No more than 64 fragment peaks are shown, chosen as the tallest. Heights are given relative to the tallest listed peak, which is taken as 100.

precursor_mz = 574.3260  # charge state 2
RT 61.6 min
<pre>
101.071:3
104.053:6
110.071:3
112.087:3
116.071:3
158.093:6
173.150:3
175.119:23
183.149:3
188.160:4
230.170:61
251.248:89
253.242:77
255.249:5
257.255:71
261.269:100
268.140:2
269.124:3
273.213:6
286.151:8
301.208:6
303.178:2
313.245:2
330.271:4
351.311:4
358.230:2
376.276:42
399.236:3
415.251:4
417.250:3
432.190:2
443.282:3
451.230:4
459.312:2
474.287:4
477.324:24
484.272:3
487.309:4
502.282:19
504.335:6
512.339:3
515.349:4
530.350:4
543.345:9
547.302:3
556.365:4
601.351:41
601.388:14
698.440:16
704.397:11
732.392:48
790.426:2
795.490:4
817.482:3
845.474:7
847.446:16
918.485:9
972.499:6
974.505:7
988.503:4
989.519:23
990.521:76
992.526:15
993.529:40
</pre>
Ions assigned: 175.119 (y_1 +R), 303.178 (y_2 +Q), 547.302 (y_4 +MI), 790.426 (y_7 +GSV), 847.446 (y_8 +G), 301.208 (b_1 +(tmt)-A), 358.230 (b_2 +G), 415.251 (b_3 +G), 502.282 (b_4 +S), 601.351 (b_5 +V), 732.392 (b_6 +M), 845.474 (b_7 +I), 158.093 (y_1-17), 286.151 (y_2-17), 399.236 (y_3-17), 484.272 (b_4-18), 273.213 (a_1), 474.287 (a_4), 704.397 (a_6), 817.482 (a_7), 101.071 (immonium Q), 104.053 (immonium M), 112.087 (immonium R-17), 230.170 (whole tag)
Putative peptide: (tmt)-AGGSVMIQR - 99%
PTMs: a TMT 6/10/11-plex tag on the N-terminus | Calculated mass: 1146.6382 Da | Precursor mass error: -0.7 ppm | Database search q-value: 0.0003 | Order not shown by the fragments: none

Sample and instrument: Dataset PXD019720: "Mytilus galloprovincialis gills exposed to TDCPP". Taxonomy: Mytilus galloprovincialis. Recorded for this sample: run type: fraction series; material: gills; mixed conditions: control, solvent control (acetone) and TDCPP 10 µg/L at 7 and 28 days; extract: high pH reversed-phase peptide fraction; fraction: fraction 5. The proteins underwent trypsin digestion. The measurements were made on LTQ Orbitrap Elite.